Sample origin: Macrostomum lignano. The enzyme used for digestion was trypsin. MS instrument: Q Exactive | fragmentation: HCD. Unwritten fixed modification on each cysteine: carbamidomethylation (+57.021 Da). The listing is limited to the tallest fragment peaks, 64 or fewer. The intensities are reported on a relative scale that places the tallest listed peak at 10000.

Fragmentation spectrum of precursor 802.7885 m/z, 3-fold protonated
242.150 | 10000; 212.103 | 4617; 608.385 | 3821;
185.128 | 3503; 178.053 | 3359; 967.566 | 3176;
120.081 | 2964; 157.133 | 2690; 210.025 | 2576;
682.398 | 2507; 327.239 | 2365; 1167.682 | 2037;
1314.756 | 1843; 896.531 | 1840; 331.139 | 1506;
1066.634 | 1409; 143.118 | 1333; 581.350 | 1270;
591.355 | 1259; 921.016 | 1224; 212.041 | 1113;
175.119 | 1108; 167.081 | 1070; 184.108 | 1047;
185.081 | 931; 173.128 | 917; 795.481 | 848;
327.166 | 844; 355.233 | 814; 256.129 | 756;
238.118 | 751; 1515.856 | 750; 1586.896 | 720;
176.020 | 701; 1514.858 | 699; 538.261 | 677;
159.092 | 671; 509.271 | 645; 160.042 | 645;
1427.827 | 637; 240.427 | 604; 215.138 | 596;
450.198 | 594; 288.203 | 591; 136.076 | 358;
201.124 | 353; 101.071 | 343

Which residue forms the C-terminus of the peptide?
Arginine (R)

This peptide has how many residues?
Residue count: 24.

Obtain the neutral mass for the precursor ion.
Evaluating 3 × (m/z − 1.00728) gives 2405.344 Da.

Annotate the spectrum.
[(120.081, "immonium F"), (157.133, "a2"), (173.128, "int SL-CO"), (175.119, "y1"), (184.108, "int PN-CO"), (185.128, "b2"), (201.124, "int SL"), (212.103, "int PN"), (215.138, "int TL"), (238.118, "int PSA-H2O"), (242.150, "b3"), (256.129, "int PSA"), (288.203, "y2"), (327.166, "int PSAA"), (327.239, "a4"), (355.233, "b4"), (538.261, "int PNPSAA"), (581.350, "y5"), (682.398, "y6"), (795.481, "y7"), (896.531, "y8"), (921.016, "y18 2+"), (967.566, "y9"), (1066.634, "y10"), (1167.682, "y11"), (1314.756, "y12"), (1427.827, "y13"), (1514.858, "y14"), (1515.856, "y14 iso1")]

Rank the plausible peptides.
{"ALGLPNPSAASLFTVATLTGHVIR": 0.99}

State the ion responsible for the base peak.
The ion at m/z 242.150 is b3, corresponding to the first 3 residues (ALG), charge 1+.

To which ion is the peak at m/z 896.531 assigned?
m/z: 896.531 | Ion: y8 | Description: the last 8 residues (TLTGHVIR), charge 1+

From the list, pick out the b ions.
b2, b3 and b4.

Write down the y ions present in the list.
y1, y2, y5, y6, y7, y8, y9, y10, y11, y12, y13, y14 and y18.